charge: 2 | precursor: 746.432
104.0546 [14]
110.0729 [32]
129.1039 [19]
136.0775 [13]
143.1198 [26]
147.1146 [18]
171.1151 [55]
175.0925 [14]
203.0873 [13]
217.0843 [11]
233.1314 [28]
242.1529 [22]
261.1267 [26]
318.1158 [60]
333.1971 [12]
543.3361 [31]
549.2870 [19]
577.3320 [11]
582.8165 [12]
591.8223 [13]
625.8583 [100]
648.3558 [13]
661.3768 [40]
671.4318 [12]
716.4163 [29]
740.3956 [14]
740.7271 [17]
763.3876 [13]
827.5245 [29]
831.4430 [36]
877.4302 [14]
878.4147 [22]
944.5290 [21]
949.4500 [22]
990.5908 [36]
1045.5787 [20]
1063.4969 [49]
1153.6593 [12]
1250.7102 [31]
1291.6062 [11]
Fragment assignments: {"y1-H2O": 129.1039, "Y immonium": 136.0775, "a2": 143.1198, "y1": 147.1146, "b2": 171.1151, "internal-PY-CO": 233.1314, "b3": 242.1529, "internal-PY": 261.1267, "y2": 333.1971, "y4": 543.3361, "y9^2": 577.3320, "y10^2": 625.8583, "y11^2": 661.3768, "y5": 671.4318, "y7": 827.5245, "y8": 990.5908, "y9": 1153.6593, "y10": 1250.7102}
Likeliest peptide: AVAPYYGVKPLWK
Confidence: 99%
Theoretical neutral mass: 1490.8286 Da | Share of listed intensity explained: 53% | Bonds covered: 9 of 12 | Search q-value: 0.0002 | Neutral mass: 1490.849 Da | Residues the ladder does not order: A1-V2, G7-V8, P10-L11
Probable co-eluting peptide: MADLNANDVTAAMR (2+), giving b2 203.0873, b3 318.1158, y5 549.2870, y6 648.3558, y7 763.3876, y8 877.4302

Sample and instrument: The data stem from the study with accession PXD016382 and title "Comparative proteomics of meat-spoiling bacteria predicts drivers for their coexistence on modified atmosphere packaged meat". Conditions of this sample: material: bacterial cells; medium: meat simulation medium; time: exponential growth phase. Peptides were produced with trypsin as the protease. Run on Q Exactive HF-X, fragmented with HCD.